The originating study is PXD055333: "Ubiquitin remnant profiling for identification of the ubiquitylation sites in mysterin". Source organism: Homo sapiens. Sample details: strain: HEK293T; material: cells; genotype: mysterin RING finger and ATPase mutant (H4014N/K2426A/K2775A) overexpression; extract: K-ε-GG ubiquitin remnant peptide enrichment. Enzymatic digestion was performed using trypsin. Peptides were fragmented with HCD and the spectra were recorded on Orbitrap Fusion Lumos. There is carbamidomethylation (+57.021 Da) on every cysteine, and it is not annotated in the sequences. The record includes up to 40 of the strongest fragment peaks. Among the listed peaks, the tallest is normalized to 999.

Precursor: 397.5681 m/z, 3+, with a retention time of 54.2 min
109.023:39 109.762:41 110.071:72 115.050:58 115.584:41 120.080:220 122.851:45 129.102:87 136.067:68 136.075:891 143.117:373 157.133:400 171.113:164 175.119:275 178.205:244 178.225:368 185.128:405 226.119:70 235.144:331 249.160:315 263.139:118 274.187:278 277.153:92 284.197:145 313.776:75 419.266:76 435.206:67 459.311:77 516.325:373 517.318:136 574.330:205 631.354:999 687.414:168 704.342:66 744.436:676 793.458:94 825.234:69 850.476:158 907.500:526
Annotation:
| m/z | ion |
|---|---|
| 136.075 | immonium Y |
| 143.117 | internal AV-CO |
| 157.133 | a2 |
| 171.113 | internal AV |
| 175.119 | y1 |
| 185.128 | b2 |
| 235.144 | internal VY-CO |
| 249.160 | internal YI-CO |
| 263.139 | internal VY |
| 274.187 | y2 |
| 277.153 | internal YI |
| 284.197 | b3 |
| 516.325 | y3 |
| 631.354 | y4 |
| 744.436 | y5 |
| 907.500 | y6 |
Call: LAVYIDK(gg)VR (prob. 0.99)
Mods: a diglycine remnant of ubiquitin on K7; Molecular formula: C54H91N15O15; Calculated mass: 1189.6819 Da; Precursor error: +0.5 ppm; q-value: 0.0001; Measured neutral mass: 1189.682 Da; Order not fixed by the main ion series: L1-A2